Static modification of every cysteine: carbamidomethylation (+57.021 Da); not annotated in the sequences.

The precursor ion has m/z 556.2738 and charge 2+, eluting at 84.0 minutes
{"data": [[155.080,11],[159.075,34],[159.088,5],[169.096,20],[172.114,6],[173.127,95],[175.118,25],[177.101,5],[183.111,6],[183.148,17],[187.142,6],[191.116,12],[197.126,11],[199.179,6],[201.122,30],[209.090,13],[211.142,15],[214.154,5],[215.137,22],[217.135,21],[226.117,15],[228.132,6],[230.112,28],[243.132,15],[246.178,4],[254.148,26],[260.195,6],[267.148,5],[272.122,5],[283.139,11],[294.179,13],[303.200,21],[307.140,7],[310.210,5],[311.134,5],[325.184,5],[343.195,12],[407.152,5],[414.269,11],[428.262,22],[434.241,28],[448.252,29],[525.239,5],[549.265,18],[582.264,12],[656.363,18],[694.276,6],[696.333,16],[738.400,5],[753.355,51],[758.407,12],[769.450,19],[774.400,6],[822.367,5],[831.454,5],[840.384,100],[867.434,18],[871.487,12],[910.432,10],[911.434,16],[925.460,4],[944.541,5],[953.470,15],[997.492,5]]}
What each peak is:
* 246.178 = y2+
* 303.200 = y3+
* 434.241 = y4+
* 549.265 = y5+
* 696.333 = y6+
* 753.355 = y7+
* 840.384 = y8+
* 953.470 = y9+
* 159.075 = b2+
* 822.367 = y8-H2O+
* 254.148 = b3-H2O+
* 407.152 = internal SGFD
Best match: ASLSGFDMGVK
Match probability: 99%
Other candidates: none found
Modified residues: none
Formula: C48H78N12O16S
Monoisotopic mass: 1110.5379 Da
Share of listed intensity explained: 32%
Bonds covered: 8 of 10
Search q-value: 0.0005
Residues the ladder does not order: A1-S2, V10-K11

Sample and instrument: Peptides were produced with trypsin as the protease. Measured on Q Exactive (HCD).